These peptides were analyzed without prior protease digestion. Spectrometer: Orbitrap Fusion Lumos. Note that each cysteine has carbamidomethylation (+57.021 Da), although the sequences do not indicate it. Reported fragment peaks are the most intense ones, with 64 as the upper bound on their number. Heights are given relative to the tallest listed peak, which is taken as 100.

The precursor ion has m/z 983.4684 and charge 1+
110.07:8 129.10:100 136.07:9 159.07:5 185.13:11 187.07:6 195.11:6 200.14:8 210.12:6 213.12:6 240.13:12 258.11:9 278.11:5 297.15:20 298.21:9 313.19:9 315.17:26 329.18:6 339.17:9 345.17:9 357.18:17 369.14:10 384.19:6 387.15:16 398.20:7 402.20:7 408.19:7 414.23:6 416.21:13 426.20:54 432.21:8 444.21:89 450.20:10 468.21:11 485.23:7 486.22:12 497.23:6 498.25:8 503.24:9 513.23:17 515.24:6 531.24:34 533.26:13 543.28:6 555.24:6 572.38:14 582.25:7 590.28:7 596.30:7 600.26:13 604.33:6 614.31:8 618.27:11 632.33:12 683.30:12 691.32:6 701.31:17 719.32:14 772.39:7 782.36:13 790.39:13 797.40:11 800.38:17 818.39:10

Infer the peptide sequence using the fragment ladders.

The precursor's neutral mass is 982.461 Da, given m/z 983.4684 and charge 1+.

In the b series, reading runs from the N-terminus and begins at a proton (1.007):
b 187.07: +186.06 = a mass that would fit W, or A + D, or E + G
b 315.17: +128.10 = K
b 444.21: +129.04 = E
b 531.24: +87.03 = S
b 618.27: +87.03 = S
b 719.32: +101.05 = T
b 818.39: +99.07 = V
MH+ less water exceeds the last b ion by 147.07, corresponding to F

These singly charged ions give only part of the sequence: (186.06 Da)KESSTVF.

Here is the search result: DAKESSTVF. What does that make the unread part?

186.06: DA, 186.064 by calculation
Whole peptide: calculated 982.461 Da, measured 982.461.

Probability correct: 99%
Marked peaks:
ion	m/z
a2	159.07
b2	187.07
b3	315.17
internal AKE	329.18
internal KES	345.17
a4	416.21
b4-H2O	426.20
internal KESS	432.21
b4	444.21
a5	503.24
b5-H2O	513.23
b5	531.24
a6	590.28
b6-H2O	600.26
b6	618.27
a7	691.32
b7-H2O	701.31
b7	719.32
a8	790.39
y7	797.40
b8-H2O	800.38
b8	818.39